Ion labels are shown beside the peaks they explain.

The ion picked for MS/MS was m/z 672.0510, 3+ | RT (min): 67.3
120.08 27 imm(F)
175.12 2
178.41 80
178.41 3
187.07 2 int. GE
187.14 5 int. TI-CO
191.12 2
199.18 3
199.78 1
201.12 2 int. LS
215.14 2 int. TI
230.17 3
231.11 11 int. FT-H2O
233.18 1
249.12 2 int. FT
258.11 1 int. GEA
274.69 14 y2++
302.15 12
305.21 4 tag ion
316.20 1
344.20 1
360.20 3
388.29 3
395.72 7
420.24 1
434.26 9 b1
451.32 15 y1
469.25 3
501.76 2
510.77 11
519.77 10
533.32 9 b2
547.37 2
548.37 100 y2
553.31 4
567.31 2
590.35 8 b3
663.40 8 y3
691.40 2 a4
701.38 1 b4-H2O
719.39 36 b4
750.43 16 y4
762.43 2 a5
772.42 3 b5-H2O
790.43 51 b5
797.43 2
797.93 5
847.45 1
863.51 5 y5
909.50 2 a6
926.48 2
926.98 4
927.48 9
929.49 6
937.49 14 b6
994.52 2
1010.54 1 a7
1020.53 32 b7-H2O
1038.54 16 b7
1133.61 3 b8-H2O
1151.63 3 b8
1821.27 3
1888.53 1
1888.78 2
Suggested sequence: (+304.21)-EVGEAFTILSDPK(+304.21)
ID confidence: almost certain
Formula: C79[13C]14H150N16[15N]4O28
Precursor error: +1.6 ppm
Protein match: DnaJ homolog subfamily C member 7 (DNAJC7, Q99615)
Taxon: Homo sapiens
Stretches of unproven order: none

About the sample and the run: The analysed material came from Homo sapiens. Digestion: trypsin. For these measurements the instrument was Orbitrap Fusion Lumos and fragmentation was done by HCD.